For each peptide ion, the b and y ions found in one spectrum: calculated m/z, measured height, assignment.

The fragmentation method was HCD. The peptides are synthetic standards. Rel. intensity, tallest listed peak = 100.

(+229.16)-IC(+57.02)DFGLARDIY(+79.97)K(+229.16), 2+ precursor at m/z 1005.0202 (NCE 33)
343.254 (28) = b1
376.276 (20) = y1
503.285 (10) = b2
581.816 (1) = b8++
594.323 (2) = y7++
618.312 (100) = b3
619.305 (25) = y2
622.834 (4) = y8++
639.329 (5) = b9++
695.871 (6) = b10++
696.368 (60) = y9++
732.389 (40) = y3
753.881 (6) = y10++
765.380 (9) = b4
817.386 (8) = b11++
822.402 (7) = b5
833.897 (13) = y11++
847.416 (16) = y4
935.486 (14) = b6
1003.518 (5) = y5
1074.555 (6) = y6
1162.624 (7) = b8
1187.639 (2) = y7
1244.660 (4) = y8
1277.651 (17) = b9
1390.735 (3) = b10
1391.729 (25) = y9

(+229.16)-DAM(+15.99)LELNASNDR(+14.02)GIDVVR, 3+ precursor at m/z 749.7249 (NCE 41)
175.119 (98) = y1
274.187 (9) = y2
345.197 (46) = b1
373.256 (100) = y3
414.756 (48) = y7++
416.234 (29) = b2
472.270 (6) = y8++
488.283 (12) = y4
529.291 (3) = y9++
563.270 (18) = b3
572.807 (3) = y10++
601.367 (5) = y5
608.326 (7) = y11++
658.388 (32) = y6
665.347 (4) = y12++
676.354 (11) = b4
721.889 (14) = y13++
786.410 (10) = y14++
805.396 (14) = b5
828.505 (4) = y7
842.952 (11) = y15++
918.480 (3) = b6
937.959 (4) = b15++

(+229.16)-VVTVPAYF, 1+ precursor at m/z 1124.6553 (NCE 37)
329.150 (6) = y2
329.239 (60) = b1
428.307 (55) = b2
497.239 (3) = y4
529.355 (100) = b3
628.423 (15) = b4
796.513 (2) = b6

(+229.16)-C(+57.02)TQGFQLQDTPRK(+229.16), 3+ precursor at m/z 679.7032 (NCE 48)
315.218 (13) = y3++
365.742 (19) = y4++
376.276 (100) = y1
390.201 (74) = b1
491.249 (41) = b2
619.307 (43) = b3
629.430 (12) = y3
676.329 (92) = b4
730.477 (17) = y4
823.397 (31) = b5
845.504 (3) = y5
951.456 (17) = b6
973.563 (4) = y6
1064.540 (3) = b7
1086.647 (3) = y7

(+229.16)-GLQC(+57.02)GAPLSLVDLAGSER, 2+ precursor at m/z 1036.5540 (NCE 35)
175.119 (23) = y1
287.192 (20) = b1
304.162 (2) = y2
391.194 (3) = y3
400.276 (27) = b2
448.215 (9) = y4
519.252 (9) = y5
528.334 (28) = b3
632.336 (100) = y6
688.365 (16) = b4
745.386 (30) = b5
747.363 (12) = y7
816.424 (78) = b6
846.432 (8) = y8
913.476 (4) = b7
959.516 (7) = y9
1026.560 (16) = b8
1046.548 (12) = y10
1113.592 (15) = b9
1159.632 (4) = y11
1226.677 (11) = b10
1256.684 (61) = y12
1325.745 (9) = b11
1327.722 (8) = y13
1384.743 (23) = y14
1440.772 (34) = b12
1544.774 (20) = y15
1553.856 (5) = b13
1624.893 (4) = b14
1672.832 (9) = y16
1681.914 (2) = b15
1785.916 (4) = y17
1897.989 (6) = b17

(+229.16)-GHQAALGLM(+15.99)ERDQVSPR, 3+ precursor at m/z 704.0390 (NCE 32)
175.119 (45) = y1
212.629 (6) = b2++
272.172 (28) = y2
276.658 (100) = b3++
287.192 (30) = b1
312.177 (89) = b4++
347.695 (43) = b5++
359.204 (16) = y3
404.237 (4) = b6++
424.251 (70) = b2
429.233 (7) = y7++
432.748 (11) = b7++
458.272 (9) = y4
493.754 (5) = y8++
552.309 (36) = b3
586.331 (44) = y5
623.346 (30) = b4
652.325 (8) = y11++
694.383 (25) = b5
701.358 (15) = y6
705.380 (1) = b11++

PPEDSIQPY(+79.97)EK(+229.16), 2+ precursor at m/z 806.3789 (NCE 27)
376.276 (18) = y1
439.182 (29) = b4
526.214 (9) = b5
639.298 (32) = b6
767.357 (57) = b7
845.401 (100) = y4
973.459 (7) = y5
1086.543 (6) = y6
1173.575 (11) = y7

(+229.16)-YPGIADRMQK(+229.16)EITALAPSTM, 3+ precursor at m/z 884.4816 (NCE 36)
150.058 (21) = y1
251.106 (58) = y2
338.138 (13) = y3
393.234 (78) = b1
435.191 (96) = y4
490.286 (3) = b2
501.782 (5) = b7++
506.228 (18) = y5
547.308 (4) = b3
631.332 (3) = b9++
660.392 (6) = b4
731.429 (5) = b5
809.961 (4) = b10++
846.456 (19) = b6
874.482 (27) = b11++
903.494 (9) = y14++
931.024 (23) = b12++
981.548 (55) = b13++
1002.557 (4) = b7
1017.066 (100) = b14++
1073.608 (83) = b15++
1109.127 (60) = b16++
1130.106 (9) = y19++
1201.169 (4) = b18++

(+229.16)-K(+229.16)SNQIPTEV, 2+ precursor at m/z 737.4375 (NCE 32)
247.129 (4) = y2
348.177 (5) = y3
445.229 (45) = y4
458.784 (56) = b4++
515.326 (100) = b5++
558.313 (2) = y5
563.853 (5) = b6++
587.428 (3) = b1
614.377 (15) = b7++
678.898 (27) = b8++
788.503 (2) = b3
916.562 (17) = b4
1029.646 (32) = b5

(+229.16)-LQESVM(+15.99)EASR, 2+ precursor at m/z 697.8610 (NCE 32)
175.119 (68) = y1
262.151 (11) = y2
333.188 (85) = y3
343.254 (100) = b1
462.231 (14) = y4
471.313 (44) = b2
600.355 (63) = b3
609.266 (5) = y5
687.387 (41) = b4
708.334 (4) = y6
786.456 (68) = b5
795.367 (22) = y7
924.409 (14) = y8
933.491 (16) = b6
1052.468 (33) = y9
1062.534 (22) = b7
1133.571 (10) = b8
1220.603 (13) = b9

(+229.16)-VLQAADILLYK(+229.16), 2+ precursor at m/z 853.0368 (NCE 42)
329.239 (100) = b1
376.276 (42) = y1
442.323 (40) = b2
539.339 (29) = y2
570.381 (32) = b3
641.418 (14) = b4
652.423 (15) = y3
712.456 (6) = b5
765.507 (9) = y4
827.482 (43) = b6
878.591 (6) = y5
940.567 (12) = b7
993.618 (2) = y6
1053.651 (7) = b8
1064.655 (2) = y7
1135.692 (2) = y8
1166.735 (2) = b9

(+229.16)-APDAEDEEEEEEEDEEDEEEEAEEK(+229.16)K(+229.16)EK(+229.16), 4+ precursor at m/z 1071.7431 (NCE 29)
301.207 (44) = b1
376.276 (19) = y1
407.283 (10) = y4+++
450.297 (8) = y5+++
505.318 (6) = y2
513.287 (42) = b3
516.990 (10) = y7+++
560.005 (8) = y8+++
584.324 (33) = b4
603.019 (8) = y9+++
610.421 (7) = y4++
646.033 (9) = y10+++
674.942 (12) = y5++
689.047 (29) = y11+++
713.367 (72) = b5
727.389 (8) = y12+++
739.463 (12) = y6++
770.404 (13) = y13+++
774.982 (25) = y7++
813.418 (29) = y14+++
828.394 (85) = b6
839.503 (16) = y8++
851.760 (21) = y15+++
862.576 (8) = y3
894.774 (27) = y16+++
904.024 (33) = y9++
937.789 (23) = y17+++
957.436 (88) = b7
968.546 (31) = y10++
980.803 (27) = y18+++
1033.067 (56) = y11++
1066.831 (11) = y20+++
1086.479 (100) = b8
1090.581 (77) = y12++
1109.845 (11) = y21+++
1152.859 (6) = y22+++
1155.102 (74) = y13++
1215.521 (70) = b9
1219.623 (60) = y14++
1277.137 (100) = y15++
1328.588 (11) = y27+++
1341.658 (68) = y16++
1344.564 (53) = b10
1406.179 (63) = y17++
1470.700 (36) = y18++
1473.607 (27) = b11
1535.222 (19) = y19++
1599.743 (10) = y20++
1602.649 (16) = b12
1731.692 (6) = b13
1846.719 (7) = b14

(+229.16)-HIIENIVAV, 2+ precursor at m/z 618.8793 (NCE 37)
118.086 (4) = y1
189.123 (10) = y2
288.192 (1) = y3
361.724 (32) = b4++
367.229 (16) = b1
418.745 (100) = b5++
475.287 (22) = b6++
480.313 (26) = b2
593.397 (16) = b3
722.440 (15) = b4
836.483 (49) = b5
949.567 (11) = b6
1048.635 (1) = b7